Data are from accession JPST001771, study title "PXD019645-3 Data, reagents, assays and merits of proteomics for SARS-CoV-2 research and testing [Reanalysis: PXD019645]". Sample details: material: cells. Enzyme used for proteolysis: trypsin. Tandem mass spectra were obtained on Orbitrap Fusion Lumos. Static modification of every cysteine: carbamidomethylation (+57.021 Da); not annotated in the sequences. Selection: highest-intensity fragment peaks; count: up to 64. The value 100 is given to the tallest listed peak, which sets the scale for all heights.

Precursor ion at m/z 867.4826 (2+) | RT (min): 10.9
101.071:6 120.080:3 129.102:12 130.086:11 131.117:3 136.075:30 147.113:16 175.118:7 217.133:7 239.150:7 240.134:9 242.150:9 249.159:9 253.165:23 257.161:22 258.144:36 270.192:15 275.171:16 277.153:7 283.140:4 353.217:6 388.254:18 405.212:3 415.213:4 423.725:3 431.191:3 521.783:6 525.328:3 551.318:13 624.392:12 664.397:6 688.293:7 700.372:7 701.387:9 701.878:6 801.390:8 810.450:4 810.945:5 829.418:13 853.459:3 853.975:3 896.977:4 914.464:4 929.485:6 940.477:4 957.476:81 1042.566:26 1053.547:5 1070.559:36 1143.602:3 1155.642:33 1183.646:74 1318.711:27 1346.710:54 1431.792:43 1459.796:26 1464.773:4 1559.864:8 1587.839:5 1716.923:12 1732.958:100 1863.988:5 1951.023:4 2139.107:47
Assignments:
y1	147.113
y2	275.171
y3	388.254
y4	551.318
y5	664.397
y12	1464.773
y13(2+)	810.945
b2	270.192
b6	700.372
b7	829.418
b7(2+)	415.213
b8	957.476
b9	1070.559
b10	1183.646
b11	1346.710
b12	1459.796
b13	1587.839
y1-H2O	129.102
y1-NH3	130.086
y2-H2O	257.161
y2-NH3	258.144
b2-NH3	253.165
a8	929.485
a9	1042.566
a10	1155.642
a11	1318.711
a12	1431.792
a13	1559.864
QI internal	242.150
LY-CO internal	249.159
LY internal	277.153
YLQ internal	405.212
PGFE internal	431.191
PGFEEQ internal	688.293
immonium Q	101.071
immonium F	120.080
immonium Y	136.075
Peptide call: IRPGFEEQILYLQK [firm, 99%]
Modified residues: none
Chemical formula: C81H128N20O22
Matched intensity: 71%
Backbone bonds with an ion: 10 of 13
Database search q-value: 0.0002